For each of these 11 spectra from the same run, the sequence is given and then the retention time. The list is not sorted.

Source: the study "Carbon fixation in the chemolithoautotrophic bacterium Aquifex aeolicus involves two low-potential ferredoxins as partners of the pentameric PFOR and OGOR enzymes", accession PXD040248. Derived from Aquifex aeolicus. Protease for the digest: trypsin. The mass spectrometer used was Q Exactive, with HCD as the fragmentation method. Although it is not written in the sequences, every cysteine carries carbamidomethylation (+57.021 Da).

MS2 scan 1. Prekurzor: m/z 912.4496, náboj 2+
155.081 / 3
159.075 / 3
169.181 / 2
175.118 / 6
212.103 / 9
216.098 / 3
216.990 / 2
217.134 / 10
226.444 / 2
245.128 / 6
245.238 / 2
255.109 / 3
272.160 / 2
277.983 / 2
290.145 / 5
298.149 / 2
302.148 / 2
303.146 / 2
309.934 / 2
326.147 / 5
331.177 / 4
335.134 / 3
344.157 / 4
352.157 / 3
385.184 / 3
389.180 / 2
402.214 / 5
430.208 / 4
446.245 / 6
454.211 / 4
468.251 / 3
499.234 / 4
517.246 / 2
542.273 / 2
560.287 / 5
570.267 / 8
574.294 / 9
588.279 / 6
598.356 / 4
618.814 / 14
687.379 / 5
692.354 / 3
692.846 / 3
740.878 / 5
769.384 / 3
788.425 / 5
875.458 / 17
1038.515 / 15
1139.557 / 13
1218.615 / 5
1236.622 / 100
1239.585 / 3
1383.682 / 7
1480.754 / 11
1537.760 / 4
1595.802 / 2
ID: ASAGGPFPTYSTLQGVDR
Confidence: 0.99
Not ruled out: none
Interpreted peaks:
155.081 → int GP
159.075 → b2
175.118 → y1
212.103 → b3-H2O
216.098 → int SAG
217.134 → int PF-CO
245.128 → int PF
290.145 → y2
302.148 → int GPF
326.147 → b5-H2O
344.157 → b5
570.267 → b7-H2O
574.294 → y5
588.279 → b7
618.814 → y11++
687.379 → y6
692.354 → y12++
740.878 → y13++
769.384 → y14++
788.425 → y7
875.458 → y8
1038.515 → y9
1139.557 → y10
1218.615 → y11-H2O
1236.622 → y11
1383.682 → y12
1480.754 → y13
1537.760 → y14
Elution time: 113.3 minutes

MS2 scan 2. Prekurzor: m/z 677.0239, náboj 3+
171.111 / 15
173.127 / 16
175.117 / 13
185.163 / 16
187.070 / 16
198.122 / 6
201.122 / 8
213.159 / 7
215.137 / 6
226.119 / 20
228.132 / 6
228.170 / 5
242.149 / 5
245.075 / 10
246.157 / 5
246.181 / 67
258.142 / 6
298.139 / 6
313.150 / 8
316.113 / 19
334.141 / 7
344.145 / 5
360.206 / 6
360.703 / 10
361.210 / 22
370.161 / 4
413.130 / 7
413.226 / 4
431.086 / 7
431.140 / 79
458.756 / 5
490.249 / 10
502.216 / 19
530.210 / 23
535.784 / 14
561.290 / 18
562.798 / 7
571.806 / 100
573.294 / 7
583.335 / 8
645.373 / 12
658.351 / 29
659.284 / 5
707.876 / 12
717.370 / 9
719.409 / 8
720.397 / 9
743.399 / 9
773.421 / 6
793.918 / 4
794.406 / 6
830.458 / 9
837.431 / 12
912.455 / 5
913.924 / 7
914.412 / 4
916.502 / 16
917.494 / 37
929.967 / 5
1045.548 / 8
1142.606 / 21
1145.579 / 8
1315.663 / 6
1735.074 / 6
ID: GLGQSTAVGIGGDPVHGLTHR
Confidence: 0.99
Not ruled out: none
Interpreted peaks:
171.111 → b2
175.117 → y1
228.132 → b3
360.703 → y6++
413.226 → y3
458.756 → y8++
535.784 → y10-H2O++
573.294 → y11++
583.335 → y5
658.351 → y13++
707.876 → y14++
720.397 → y6
743.399 → y15++
793.918 → y16++
837.431 → y17++
916.502 → y8
929.967 → y19++
1145.579 → y11
1315.663 → y13
Elution time: 88.9 minutes

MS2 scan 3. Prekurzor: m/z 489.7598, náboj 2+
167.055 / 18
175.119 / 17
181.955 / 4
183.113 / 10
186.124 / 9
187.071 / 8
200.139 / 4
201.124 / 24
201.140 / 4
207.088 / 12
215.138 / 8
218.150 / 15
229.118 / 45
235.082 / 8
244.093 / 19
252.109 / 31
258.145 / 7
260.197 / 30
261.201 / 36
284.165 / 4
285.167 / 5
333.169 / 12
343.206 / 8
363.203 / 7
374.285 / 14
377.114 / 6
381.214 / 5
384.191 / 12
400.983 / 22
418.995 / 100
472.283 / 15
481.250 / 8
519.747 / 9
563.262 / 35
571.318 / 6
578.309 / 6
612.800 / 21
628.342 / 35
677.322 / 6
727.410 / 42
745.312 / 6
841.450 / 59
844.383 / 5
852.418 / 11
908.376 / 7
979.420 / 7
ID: HNVGGLPER
Confidence: 0.99
Not ruled out: none
Interpreted peaks:
175.119 → y1
235.082 → b2-NH3
252.109 → b2
333.169 → b3-H2O
384.191 → y3-NH3
481.250 → precursor-NH3++
571.318 → y5
578.309 → b6
628.342 → y6
727.410 → y7
841.450 → y8
Elution time: 29.6 minutes

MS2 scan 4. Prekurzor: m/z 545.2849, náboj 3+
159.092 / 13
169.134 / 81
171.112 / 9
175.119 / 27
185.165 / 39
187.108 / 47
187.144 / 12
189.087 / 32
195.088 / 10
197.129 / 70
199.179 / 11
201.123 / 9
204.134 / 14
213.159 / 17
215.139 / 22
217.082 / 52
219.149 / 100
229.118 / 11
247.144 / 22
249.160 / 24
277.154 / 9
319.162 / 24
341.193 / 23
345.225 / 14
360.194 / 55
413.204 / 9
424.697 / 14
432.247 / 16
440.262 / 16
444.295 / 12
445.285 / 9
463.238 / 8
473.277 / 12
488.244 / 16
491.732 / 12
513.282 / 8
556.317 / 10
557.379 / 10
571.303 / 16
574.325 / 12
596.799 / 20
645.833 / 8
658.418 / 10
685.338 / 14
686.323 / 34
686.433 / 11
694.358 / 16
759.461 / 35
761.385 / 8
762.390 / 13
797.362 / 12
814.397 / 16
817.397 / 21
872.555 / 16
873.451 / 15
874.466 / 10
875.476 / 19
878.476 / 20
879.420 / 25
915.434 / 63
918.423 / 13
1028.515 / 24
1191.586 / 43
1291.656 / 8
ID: FVPVYITQDMVGHK
Confidence: 0.99
Not ruled out: none
Interpreted peaks:
219.149 → a2
247.144 → b2
341.193 → y3
360.194 → int PVY
440.262 → y4
463.238 → y12+++
473.277 → int PVYI
571.303 → y5
574.325 → int PVYIT
645.833 → y11++
686.323 → y6
694.358 → y12++
797.362 → y7-NH3
814.397 → y7
915.434 → y8
1028.515 → y9
1191.586 → y10
Elution time: 110.5 minutes

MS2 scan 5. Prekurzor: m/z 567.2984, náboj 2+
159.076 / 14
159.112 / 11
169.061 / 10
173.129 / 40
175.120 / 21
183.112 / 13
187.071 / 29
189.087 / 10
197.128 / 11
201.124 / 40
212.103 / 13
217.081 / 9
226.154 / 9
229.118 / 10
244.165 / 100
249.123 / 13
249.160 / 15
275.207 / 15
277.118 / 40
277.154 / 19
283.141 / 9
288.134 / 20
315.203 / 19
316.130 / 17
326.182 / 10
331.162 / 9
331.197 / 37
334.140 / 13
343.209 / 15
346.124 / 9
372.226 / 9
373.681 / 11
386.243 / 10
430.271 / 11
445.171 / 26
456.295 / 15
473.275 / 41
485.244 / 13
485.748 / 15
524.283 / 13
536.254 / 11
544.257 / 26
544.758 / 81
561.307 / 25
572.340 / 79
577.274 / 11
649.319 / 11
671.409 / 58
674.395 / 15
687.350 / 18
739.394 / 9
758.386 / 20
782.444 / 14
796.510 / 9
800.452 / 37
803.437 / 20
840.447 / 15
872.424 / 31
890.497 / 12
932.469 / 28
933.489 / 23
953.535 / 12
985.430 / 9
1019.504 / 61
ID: EGFEVVSAAPK
Confidence: 0.90
Not ruled out: none
Interpreted peaks:
159.076 → a2
169.061 → b2-H2O
187.071 → b2
226.154 → y2-H2O
244.165 → y2
315.203 → y3
316.130 → b3-H2O
334.140 → b3
386.243 → y4
445.171 → b4-H2O
473.275 → y5
572.340 → y6
671.409 → y7
782.444 → y8-H2O
800.452 → y8
872.424 → b9-H2O
Elution time: 77.8 minutes

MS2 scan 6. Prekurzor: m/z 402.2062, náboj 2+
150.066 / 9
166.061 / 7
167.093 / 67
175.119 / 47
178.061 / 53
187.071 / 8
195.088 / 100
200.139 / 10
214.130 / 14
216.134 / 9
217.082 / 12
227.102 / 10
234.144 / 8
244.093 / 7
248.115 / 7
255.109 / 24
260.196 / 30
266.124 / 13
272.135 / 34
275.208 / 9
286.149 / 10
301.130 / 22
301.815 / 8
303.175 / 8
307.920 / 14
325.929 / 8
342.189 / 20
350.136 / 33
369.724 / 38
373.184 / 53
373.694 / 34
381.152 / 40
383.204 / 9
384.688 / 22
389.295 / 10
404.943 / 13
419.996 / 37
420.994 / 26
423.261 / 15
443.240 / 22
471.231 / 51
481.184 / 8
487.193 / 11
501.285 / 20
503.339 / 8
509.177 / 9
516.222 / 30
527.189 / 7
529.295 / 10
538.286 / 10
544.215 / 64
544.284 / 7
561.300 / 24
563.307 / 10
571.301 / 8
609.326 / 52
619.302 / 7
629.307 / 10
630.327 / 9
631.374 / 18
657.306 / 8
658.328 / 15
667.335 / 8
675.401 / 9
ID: GHADYIK
Confidence: 0.99
Not ruled out: none
Interpreted peaks:
167.093 → a2
195.088 → b2
248.115 → b3-H2O
260.196 → y2
266.124 → b3
350.136 → int ADY
373.694 → y6++
381.152 → b4
423.261 → y3
487.193 → int HADY
516.222 → a5
538.286 → y4
544.215 → b5
609.326 → y5
629.307 → a6
657.306 → b6
Elution time: 16.2 minutes

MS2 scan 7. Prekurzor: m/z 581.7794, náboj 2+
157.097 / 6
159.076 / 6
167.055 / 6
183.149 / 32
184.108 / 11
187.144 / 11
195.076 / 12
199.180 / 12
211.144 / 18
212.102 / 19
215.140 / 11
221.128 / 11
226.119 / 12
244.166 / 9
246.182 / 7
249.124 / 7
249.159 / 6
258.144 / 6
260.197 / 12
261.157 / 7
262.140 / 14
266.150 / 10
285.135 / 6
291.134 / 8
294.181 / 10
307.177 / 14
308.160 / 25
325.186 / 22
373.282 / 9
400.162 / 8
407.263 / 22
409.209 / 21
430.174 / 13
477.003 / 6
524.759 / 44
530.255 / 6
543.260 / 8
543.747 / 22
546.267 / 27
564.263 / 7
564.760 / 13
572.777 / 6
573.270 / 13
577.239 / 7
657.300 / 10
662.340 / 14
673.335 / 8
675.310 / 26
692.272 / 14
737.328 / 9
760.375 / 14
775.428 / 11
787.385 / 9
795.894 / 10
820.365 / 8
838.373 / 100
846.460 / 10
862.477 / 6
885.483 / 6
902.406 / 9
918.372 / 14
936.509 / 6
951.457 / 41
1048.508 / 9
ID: NPLYEHFDK
Confidence: 0.99
Not ruled out: none
Interpreted peaks:
183.149 → int PL-CO
184.108 → a2
195.076 → b2-NH3
211.144 → int PL
212.102 → b2
262.140 → y2
285.135 → int HF
307.177 → b3-H2O
308.160 → b3-NH3
325.186 → b3
400.162 → int HFD
409.209 → y3
430.174 → int YEH
524.759 → y8++
543.260 → int LYEH
546.267 → y4
572.777 → precursor-H2O++
573.270 → precursor-NH3++
577.239 → int YEHF
657.300 → y5-H2O
675.310 → y5
737.328 → b6-NH3
820.365 → y6-H2O
838.373 → y6
951.457 → y7
1048.508 → y8
Elution time: 61.2 minutes

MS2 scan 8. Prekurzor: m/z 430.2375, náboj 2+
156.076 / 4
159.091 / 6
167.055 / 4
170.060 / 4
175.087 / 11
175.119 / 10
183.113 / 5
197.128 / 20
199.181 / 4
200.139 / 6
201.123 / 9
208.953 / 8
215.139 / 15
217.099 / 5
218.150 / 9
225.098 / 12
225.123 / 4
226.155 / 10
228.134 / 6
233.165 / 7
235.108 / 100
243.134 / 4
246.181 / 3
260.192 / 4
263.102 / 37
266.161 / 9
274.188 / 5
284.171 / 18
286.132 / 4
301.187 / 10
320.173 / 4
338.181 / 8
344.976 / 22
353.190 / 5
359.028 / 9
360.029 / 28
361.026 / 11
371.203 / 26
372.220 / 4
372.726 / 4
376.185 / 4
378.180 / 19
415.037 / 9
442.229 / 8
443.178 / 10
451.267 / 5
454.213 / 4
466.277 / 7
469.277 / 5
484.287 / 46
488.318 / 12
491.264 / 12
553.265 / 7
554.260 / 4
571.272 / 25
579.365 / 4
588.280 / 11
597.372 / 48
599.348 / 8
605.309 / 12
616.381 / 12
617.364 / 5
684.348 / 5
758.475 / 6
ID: DFILSHK
Confidence: 0.98
Not ruled out: none
Interpreted peaks:
235.108 → a2
263.102 → b2
266.161 → y2-H2O
284.171 → y2
320.173 → int LSH-H2O
338.181 → int LSH
353.190 → y3-H2O
371.203 → y3
372.726 → y6++
376.185 → b3
451.267 → int ILSH
466.277 → y4-H2O
484.287 → y4
579.365 → y5-H2O
597.372 → y5
Elution time: 54.0 minutes

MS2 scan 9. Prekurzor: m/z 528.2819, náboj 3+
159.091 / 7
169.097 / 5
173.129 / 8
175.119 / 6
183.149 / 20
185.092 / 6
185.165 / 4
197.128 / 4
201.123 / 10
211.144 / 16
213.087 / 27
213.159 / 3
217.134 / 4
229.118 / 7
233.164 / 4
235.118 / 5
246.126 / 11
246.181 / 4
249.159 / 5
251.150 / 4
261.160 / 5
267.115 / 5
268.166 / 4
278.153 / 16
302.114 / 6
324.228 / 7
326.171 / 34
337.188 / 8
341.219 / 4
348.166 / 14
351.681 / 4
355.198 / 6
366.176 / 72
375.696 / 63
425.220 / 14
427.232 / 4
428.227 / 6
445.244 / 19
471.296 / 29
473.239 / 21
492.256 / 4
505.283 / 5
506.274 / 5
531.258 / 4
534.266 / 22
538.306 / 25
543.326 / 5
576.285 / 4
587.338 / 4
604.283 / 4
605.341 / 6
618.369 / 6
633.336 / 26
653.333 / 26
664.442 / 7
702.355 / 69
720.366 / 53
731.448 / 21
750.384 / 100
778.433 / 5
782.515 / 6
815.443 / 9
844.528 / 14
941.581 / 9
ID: DIHPAVSIPDLFMK
Confidence: 0.99
Not ruled out: none
Interpreted peaks:
169.097 → int PA
183.149 → int IP-CO
185.092 → int PD-CO
201.123 → a2
211.144 → int IP
213.087 → int PD
229.118 → b2
233.164 → int LF-CO
235.118 → int HP
251.150 → int IH
261.160 → int LF
268.166 → int PAV
278.153 → y2
326.171 → int IPD
348.166 → b3-H2O
351.681 → b7-H2O++
355.198 → int PAVS
366.176 → b3
375.696 → y6++
425.220 → y3
473.239 → int PDLF
506.274 → a5
534.266 → b5
538.306 → y4
604.283 → int PDLFM
605.341 → a6
633.336 → b6
653.333 → y5
702.355 → b7-H2O
720.366 → b7
750.384 → y6
815.443 → b8-H2O
Elution time: 133.5 minutes

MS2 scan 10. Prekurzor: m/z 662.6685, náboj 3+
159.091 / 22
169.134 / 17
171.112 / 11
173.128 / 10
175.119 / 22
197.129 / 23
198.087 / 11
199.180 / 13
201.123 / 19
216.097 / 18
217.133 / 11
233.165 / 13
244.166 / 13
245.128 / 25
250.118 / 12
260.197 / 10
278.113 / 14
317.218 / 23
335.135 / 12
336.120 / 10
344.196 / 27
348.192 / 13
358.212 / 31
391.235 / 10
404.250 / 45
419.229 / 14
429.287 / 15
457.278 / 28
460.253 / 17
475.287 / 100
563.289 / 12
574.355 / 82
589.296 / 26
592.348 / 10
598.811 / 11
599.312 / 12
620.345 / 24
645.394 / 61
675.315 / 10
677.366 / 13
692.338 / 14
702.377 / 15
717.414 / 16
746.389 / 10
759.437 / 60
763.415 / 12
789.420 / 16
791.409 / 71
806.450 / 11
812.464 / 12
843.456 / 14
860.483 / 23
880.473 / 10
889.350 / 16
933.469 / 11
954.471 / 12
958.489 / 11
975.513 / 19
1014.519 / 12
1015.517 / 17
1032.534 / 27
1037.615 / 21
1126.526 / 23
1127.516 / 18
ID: VPFIYGNYGDTNAVASGLK
Confidence: 0.99
Not ruled out: none
Interpreted peaks:
169.134 → a2
171.112 → int AV
197.129 → b2
198.087 → int TN-H2O
216.097 → int TN
217.133 → int PF-CO
245.128 → int PF
250.118 → int NY-CO
260.197 → y2
278.113 → int NY
317.218 → y3
335.135 → int YGN
336.120 → int YGD
344.196 → b3
358.212 → int PFI
404.250 → y4
429.287 → a4
457.278 → b4
475.287 → y5
574.355 → y6
589.296 → y12-H2O++
592.348 → a5
620.345 → b5
645.394 → y7
675.315 → y14-NH3++
677.366 → b6
692.338 → int PFIYGN
759.437 → y8
763.415 → a7
791.409 → b7
843.456 → y9-NH3
860.483 → y9
954.471 → b8
958.489 → y10-NH3
975.513 → y10
1014.519 → y11-H2O
1032.534 → y11
1126.526 → b10
Elution time: 128.4 minutes

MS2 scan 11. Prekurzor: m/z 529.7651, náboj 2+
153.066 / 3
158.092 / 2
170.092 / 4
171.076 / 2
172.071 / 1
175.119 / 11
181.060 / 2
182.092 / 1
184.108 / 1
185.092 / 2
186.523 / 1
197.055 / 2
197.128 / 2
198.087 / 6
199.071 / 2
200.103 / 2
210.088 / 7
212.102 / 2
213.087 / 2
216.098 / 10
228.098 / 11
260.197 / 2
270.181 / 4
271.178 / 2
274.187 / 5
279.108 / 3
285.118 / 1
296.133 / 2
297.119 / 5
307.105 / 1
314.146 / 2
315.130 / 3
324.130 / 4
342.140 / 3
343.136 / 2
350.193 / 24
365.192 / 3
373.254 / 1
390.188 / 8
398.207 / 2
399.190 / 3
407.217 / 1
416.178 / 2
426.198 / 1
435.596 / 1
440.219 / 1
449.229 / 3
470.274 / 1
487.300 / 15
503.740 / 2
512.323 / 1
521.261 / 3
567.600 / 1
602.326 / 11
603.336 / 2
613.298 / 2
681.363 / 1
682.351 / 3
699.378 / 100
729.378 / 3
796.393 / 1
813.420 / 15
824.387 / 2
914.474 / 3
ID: GSTNPDNVVR
Confidence: 0.99
Not ruled out: none
Interpreted peaks:
158.092 → y1-NH3
175.119 → y1
184.108 → int NP-CO
185.092 → int PD-CO
198.087 → int TN-H2O
212.102 → int NP
213.087 → int PD
216.098 → int TN
228.098 → b3-H2O
274.187 → y2
342.140 → b4-H2O
350.193 → y6++
373.254 → y3
398.207 → y7-H2O++
407.217 → y7++
426.198 → int PDNV
449.229 → y8-NH3++
470.274 → y4-NH3
487.300 → y4
602.326 → y5
681.363 → y6-H2O
682.351 → y6-NH3
699.378 → y6
796.393 → y7-NH3
813.420 → y7
914.474 → y8
Elution time: 30.9 minutes